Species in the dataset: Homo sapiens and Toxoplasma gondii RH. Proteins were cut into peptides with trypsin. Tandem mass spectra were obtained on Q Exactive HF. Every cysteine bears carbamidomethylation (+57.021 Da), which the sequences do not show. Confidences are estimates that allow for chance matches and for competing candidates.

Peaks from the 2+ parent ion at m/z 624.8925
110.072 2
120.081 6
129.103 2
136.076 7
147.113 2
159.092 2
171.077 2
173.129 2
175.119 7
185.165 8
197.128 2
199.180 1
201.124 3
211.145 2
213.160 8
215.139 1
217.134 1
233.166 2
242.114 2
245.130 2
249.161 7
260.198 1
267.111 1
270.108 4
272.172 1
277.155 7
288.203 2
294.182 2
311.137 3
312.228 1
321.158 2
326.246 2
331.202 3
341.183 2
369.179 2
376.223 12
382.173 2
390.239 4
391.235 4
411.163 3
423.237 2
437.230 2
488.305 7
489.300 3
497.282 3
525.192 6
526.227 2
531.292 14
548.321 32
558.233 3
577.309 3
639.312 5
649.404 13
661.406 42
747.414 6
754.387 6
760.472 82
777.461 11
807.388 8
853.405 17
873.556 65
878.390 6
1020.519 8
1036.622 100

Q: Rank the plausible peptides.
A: VLYLVLPLYR, 99%

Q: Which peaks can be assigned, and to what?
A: Imm-Y (136.076), y1 (175.119), a2 (185.165), internal LP (211.145), b2 (213.160), internal LY-28 (249.161), internal LY (277.155), y2-17 (321.158), internal LVL (326.246), y5^2 (331.202), b3 (376.223), internal LYL (390.239), y4-17 (531.292), y4 (548.321), y5 (661.406), y6 (760.472), y7 (873.556), y8 (1036.622)

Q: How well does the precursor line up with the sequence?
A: Error +5.0 ppm vs. calculated m/z 624.8894.

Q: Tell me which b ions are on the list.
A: b2 and b3.

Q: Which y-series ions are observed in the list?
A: y1, y4, y5, y6, y7 and y8.

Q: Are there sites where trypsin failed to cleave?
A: No site was missed.